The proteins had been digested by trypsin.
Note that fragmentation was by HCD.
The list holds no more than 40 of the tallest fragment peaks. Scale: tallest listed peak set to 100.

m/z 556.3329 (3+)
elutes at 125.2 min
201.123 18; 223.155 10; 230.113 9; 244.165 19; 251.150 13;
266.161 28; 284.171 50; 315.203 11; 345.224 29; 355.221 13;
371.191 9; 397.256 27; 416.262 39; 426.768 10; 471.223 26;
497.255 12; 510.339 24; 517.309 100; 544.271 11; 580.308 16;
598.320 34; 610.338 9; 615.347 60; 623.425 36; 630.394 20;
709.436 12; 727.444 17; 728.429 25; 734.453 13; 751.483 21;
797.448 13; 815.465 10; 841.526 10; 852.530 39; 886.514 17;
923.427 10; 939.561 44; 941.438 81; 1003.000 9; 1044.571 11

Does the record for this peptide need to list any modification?
No modification to report.

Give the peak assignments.
615.347 (b6); 284.171 (y2); 939.561 (y8); 852.530 (y7); 623.425 (y5); 598.320 (b6-NH3); 266.161 (y2-H2O); 397.256 (y3); 728.429 (b7); 510.339 (y4); 751.483 (y6); 201.123 (LS internal); 251.150 (IH internal); 797.448 (b8-H2O); 734.453 (y6-NH3); 1044.571 (b10); 223.155 (IH-CO internal); 426.768 (y7^2); 815.465 (b8); 230.113 (TQ internal)

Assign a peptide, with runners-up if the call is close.
KATLSNLSTQLLIHK - 99%
Another precursor seems to contribute: LM[+15.9949]VHISEDPLTAVAR/3 at m/z 556.63, with 345.224 (y3); 416.262 (y4); 497.255 (b4); 517.309 (y5); 610.338 (b5); 630.394 (y6); 727.444 (y7); 941.438 (b8)